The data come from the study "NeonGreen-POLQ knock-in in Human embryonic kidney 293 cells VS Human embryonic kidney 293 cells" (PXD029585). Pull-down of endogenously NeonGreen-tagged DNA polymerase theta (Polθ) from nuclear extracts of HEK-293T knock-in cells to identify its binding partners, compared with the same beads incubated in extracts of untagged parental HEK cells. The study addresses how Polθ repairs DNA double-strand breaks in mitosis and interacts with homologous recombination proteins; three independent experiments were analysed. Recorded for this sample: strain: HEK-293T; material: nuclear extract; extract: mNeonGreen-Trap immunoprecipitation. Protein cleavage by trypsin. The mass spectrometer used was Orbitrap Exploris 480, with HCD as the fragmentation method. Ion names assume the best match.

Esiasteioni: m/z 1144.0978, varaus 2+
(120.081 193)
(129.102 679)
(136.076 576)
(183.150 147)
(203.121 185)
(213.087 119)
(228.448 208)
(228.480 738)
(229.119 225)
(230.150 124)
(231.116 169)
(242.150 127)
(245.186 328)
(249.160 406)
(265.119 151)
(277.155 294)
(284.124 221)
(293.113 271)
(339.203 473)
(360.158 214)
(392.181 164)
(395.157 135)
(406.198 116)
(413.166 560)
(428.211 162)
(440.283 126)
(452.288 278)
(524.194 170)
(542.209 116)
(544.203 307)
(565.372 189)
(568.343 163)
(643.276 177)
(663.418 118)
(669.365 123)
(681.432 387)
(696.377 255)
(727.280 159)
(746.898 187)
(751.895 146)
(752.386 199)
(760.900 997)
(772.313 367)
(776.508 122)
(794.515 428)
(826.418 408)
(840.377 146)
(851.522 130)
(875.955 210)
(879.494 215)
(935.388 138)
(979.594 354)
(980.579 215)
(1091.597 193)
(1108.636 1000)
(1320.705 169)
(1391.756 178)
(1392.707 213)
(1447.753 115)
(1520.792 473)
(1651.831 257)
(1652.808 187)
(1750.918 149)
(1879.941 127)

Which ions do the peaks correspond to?
y2 at 245.186, b2 at 230.150, b4 at 440.283, b5 at 568.343, b6 at 681.432, b7 at 794.515, b8 at 851.522, b9 at 979.594, b10 at 1108.636, b12 at 1320.705, b13 at 1391.756, b13++ at 696.377, b14 at 1520.792, b14++ at 760.900, b15 at 1651.831, b15++ at 826.418, b16 at 1750.918, b16++ at 875.955, b17 at 1879.941, b6-H2O at 663.418, b7-H2O at 776.508, b10-NH3 at 1091.597, b14-H2O++ at 751.895, b14-NH3++ at 752.386, internal MV-CO at 203.121, internal PD at 213.087, internal VE at 229.119, internal MV at 231.116, internal IQ at 242.150, internal YL-CO at 249.160, internal EY-CO at 265.119, internal YL at 277.155, internal PDA at 284.124, internal EY at 293.113, internal PIQ at 339.203, internal EMV at 360.158, internal VEY at 392.181, internal EYL at 406.198, internal EPDA at 413.166, internal LGQE at 428.211, internal PIQI at 452.288, internal PDAEM at 544.203, internal PIQIL at 565.372, internal PDAEMV at 643.276, immonium Y at 136.076

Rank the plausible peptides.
{"KTPIQILGQEPDAEMVEYLI": "high"}

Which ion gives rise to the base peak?
It is b10 at m/z 1108.636: the first 10 residues (KTPIQILGQE), charge 1+.